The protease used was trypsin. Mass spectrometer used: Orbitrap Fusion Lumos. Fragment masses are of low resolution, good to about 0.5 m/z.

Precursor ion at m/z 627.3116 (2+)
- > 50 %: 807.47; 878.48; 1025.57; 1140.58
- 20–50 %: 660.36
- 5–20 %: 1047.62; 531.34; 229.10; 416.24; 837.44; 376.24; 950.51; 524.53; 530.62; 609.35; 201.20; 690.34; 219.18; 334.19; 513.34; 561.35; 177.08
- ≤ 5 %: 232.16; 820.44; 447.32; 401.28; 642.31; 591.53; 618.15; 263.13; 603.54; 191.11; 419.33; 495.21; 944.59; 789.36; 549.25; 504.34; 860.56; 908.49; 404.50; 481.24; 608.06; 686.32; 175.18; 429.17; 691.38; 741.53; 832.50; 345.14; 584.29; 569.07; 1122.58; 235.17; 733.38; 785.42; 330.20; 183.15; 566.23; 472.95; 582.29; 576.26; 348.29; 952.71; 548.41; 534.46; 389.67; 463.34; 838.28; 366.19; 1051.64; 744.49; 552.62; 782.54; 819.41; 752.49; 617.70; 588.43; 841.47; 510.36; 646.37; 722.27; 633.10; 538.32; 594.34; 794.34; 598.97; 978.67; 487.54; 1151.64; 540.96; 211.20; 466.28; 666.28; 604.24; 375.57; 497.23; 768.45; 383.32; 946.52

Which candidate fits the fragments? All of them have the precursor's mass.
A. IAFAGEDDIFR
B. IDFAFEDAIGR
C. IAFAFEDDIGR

B, that is, IDFAFEDAIGR.

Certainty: 99%
Interpreted peaks:
175.18  y1+
201.20  a2+
229.10  b2+
232.16  y2+
348.29  a3+
376.24  b3+
416.24  y4+
419.33  a4+
429.17  b4-H2O+
447.32  b4+
531.34  y5+
576.26  b5-H2O+
594.34  b5+
642.31  y6-H2O+
660.36  y6+
789.36  y7-H2O+
807.47  y7+
820.44  b7-H2O+
860.56  y8-H2O+
878.48  y8+
1025.57  y9+
1122.58  y10-H2O+
1140.58  y10+